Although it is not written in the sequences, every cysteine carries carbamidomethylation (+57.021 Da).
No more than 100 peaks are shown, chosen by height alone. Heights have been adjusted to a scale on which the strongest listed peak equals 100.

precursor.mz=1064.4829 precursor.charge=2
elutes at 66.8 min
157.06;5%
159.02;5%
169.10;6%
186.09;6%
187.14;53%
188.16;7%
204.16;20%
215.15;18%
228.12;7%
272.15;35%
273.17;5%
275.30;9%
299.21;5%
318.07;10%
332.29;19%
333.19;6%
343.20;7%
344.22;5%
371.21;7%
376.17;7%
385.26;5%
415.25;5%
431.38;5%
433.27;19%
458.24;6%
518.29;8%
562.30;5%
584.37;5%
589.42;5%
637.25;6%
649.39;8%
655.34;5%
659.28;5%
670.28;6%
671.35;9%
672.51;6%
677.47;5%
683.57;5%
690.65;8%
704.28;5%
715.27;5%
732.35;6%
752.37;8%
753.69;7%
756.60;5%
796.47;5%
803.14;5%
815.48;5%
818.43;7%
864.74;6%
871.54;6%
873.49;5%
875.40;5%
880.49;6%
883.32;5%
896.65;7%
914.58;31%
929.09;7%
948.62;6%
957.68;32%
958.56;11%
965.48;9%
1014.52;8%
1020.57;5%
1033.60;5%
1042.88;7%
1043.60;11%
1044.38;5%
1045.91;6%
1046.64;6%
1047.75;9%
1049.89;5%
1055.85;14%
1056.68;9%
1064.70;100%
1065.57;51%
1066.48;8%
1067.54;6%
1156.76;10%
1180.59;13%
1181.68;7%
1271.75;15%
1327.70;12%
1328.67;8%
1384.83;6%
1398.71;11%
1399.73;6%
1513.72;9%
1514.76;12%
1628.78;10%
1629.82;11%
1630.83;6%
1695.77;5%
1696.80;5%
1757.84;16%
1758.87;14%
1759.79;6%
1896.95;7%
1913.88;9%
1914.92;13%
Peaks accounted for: 204.16 is y_2 +GK; 275.30 is y_3 +A; 332.29 is y_4 +G; 433.27 is y_5 +T; 584.37 is y_6 +E(na); 671.35 is y_7 +S; 818.43 is y_8 +F; 965.48 is y_9 +F; 1180.59 is y_11 +NT; 1327.70 is y_12 +F; 1398.71 is y_13 +A; 1513.72 is y_14 +D; 1628.78 is y_15 +D; 1757.84 is y_16 +E; 929.09 is y_17^2 +V; 1913.88 is y_18 +G; 957.68 is y_18^2; 215.15 is b_2 +TI; 272.15 is b_3 +G; 371.21 is b_4 +V; 1695.77 is b_15; 415.25 is y_5-H2O; 187.14 is a_2; 1181.68 is y_11 isotope; 1328.67 is y_12 isotope; 1399.73 is y_13 isotope; 1629.82 is y_15 isotope; 1696.80 is b_15 isotope; 1758.87 is y_16 isotope; 1914.92 is y_18 isotope
Plausible peptides:
- TIGVEDDAFNTFFSETGAGK with a sodium ion in place of a proton (+21.982 Da) (unlocalised)	90%
Protein match: Tubulin alpha chain (TB927.1.2340, Q4GYY5) | Protein's organism: Trypanosoma brucei | Neutral mass: 2126.951 Da

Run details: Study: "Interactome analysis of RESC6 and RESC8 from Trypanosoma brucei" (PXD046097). Sample origin: Trypanosoma brucei. Biotin labelling (100 µM, 20 min), mitochondrial isolation, streptavidin bead pulldown, SDS-aided on-bead precipitation and trypsin digestion; nano-LC on a 65 cm CSH C18 column, Orbitrap Fusion Lumos, DDA with HCD and ion trap MS2. Sample conditions: strain: procyclic form 29-13; material: mitochondrial extract; extract: streptavidin pulldown of biotinylated proteins; genotype: RESC8-TurboID, RESC14 RNAi. The protease used was trypsin. The fragmentation method was HCD, and the measurements were made on Orbitrap Fusion Lumos. Fragments were measured at unit resolution, so match them within 0.5 m/z.